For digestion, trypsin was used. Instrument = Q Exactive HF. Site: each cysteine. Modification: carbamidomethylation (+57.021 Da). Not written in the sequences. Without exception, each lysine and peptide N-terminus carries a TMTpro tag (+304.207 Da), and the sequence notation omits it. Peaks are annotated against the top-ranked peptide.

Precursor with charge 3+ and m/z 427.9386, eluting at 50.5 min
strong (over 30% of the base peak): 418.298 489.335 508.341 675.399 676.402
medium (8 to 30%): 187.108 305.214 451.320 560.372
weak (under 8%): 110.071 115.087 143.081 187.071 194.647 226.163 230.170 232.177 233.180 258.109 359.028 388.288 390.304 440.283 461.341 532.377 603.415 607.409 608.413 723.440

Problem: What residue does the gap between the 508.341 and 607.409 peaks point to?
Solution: The step is 99.068; valine (V) has residue mass 99.068 and matches it.

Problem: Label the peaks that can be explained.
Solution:
ion	m/z
y1 +K	451.320
y1²⁺	226.163
y2 +G	508.341
y3 +V	607.409
b1 +L	418.298
b2 +A	489.335
b3 +A	560.372
b4 +D	675.399
a1	390.304
a2	461.341
a3	532.377
internal AA-CO	115.087
internal AA	143.081
internal AD	187.071
internal AAD	258.109
cleaved tag	305.214

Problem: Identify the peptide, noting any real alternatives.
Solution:
* LAADVGK, probability 0.99

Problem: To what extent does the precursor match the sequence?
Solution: The calculated m/z comes out at 427.9389, for an error of -0.7 ppm.

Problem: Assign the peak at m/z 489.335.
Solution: The peak at m/z 489.335 comes from b2, that is, the first 2 residues (LA), charge 1+.

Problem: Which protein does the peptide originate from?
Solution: ADP/ATP translocase 1 (Slc25a4, Q05962), residues 141 to 147 (not unique: other genes encoding it, 2).